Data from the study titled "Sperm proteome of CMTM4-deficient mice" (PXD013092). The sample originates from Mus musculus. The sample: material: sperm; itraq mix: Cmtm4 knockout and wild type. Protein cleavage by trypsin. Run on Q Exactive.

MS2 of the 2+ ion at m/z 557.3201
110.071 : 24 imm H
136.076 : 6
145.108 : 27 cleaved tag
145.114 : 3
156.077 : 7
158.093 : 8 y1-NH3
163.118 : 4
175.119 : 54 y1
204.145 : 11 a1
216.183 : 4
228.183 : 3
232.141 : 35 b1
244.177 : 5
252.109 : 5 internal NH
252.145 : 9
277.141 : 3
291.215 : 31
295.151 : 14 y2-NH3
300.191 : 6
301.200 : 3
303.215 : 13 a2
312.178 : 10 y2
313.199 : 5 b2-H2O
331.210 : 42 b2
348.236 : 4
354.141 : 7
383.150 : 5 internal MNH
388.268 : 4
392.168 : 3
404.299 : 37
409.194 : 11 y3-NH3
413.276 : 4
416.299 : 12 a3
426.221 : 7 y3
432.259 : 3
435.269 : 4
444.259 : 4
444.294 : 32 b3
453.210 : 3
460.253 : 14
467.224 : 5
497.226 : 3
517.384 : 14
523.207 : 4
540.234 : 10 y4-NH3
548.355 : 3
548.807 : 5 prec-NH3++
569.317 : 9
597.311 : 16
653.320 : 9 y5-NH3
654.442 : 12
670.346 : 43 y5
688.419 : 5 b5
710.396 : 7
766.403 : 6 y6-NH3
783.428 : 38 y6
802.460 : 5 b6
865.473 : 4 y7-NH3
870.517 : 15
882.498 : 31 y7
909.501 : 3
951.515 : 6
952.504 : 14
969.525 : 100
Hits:
1. (itraq4)-SVIIMNHR, 0.99
Mods: an iTRAQ 4-plex tag on the N-terminus | Elemental formula: C45[13C]3H84N15[15N]O12S | Theoretical neutral mass: 1112.6246 Da | Precursor error: +0.9 ppm | Cleavages seen: 6 of 7 | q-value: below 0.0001 | Source protein: Lysocardiolipin acyltransferase 1 (Lclat1, Q3UN02) | Observed mass: 1112.626 Da | Order taken from the database: I4-M5